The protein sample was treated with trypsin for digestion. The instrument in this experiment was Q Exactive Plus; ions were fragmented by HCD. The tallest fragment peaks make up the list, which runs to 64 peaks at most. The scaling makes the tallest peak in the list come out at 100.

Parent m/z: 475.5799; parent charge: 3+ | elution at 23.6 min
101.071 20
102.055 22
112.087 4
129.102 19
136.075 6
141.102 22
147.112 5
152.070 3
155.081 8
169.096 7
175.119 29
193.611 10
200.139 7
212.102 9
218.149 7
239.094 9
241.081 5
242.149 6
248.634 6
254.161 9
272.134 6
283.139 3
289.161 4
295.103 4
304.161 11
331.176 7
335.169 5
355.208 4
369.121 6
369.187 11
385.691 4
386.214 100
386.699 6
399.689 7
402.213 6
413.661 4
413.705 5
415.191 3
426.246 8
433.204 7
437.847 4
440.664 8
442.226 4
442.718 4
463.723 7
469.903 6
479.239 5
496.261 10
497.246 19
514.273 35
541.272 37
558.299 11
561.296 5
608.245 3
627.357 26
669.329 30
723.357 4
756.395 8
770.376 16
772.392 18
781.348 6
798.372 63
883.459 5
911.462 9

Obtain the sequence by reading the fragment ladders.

The precursor ion (m/z 475.5799, charge 3+) has a neutral mass of 1423.718 Da.

y series, C-terminal residue first, counted from water plus a proton (19.018):
y1 175.119: +156.101 = R
y2 289.161: +114.042 = N
y3 386.214: +97.053 = P
y4 514.273: +128.059 = Q
y5 627.357: +113.084 = L/I
y6 756.395: +129.038 = E
End of the y ladder to MH+: 668.33 = an unread stretch

b ladder as read from the N-terminus, with a proton (1.007) as the base:
b2 254.161: +253.154 = a gap that fits P + R (order open)
b3 355.208: +101.047 = T
b4 426.246: +71.038 = A
b5 541.272: +115.026 = D
b6 669.329: +128.057 = Q
b7 798.372: +129.043 = E
b8 911.462: +113.090 = L/I

That gives (253.154 Da)TADQELQPNR; these steps do not settle the rest. Any L could be I.

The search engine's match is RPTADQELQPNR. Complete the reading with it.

Gap 253.154 -> RP (253.154)
The peptide's calculated mass is 1423.717 Da.

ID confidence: 0.99
Identified fragments: 386.214: y(3), 798.372: b(7), 541.272: b(5), 514.273: y(4), 669.329: b(6), 175.119: y(1), 627.357: y(5), 102.055: immonium E, 101.071: immonium Q, 497.246: y(4)-NH3, 770.376: a(7), 369.187: y(3)-NH3, 496.261: y(4)-H2O, 193.611: y(3)++, 911.462: b(8), 212.102: internal-PN, 254.161: b(2), 756.395: y(6), 426.246: b(4), 399.689: b(7)++, 242.149: internal-LQ, 781.348: b(7)-NH3, 272.134: y(2)-NH3, 469.903: precursor-NH3+++, 883.459: a(8), 335.169: b(6)++, 112.087: immonium R-NH3, 355.208: b(3), 289.161: y(2)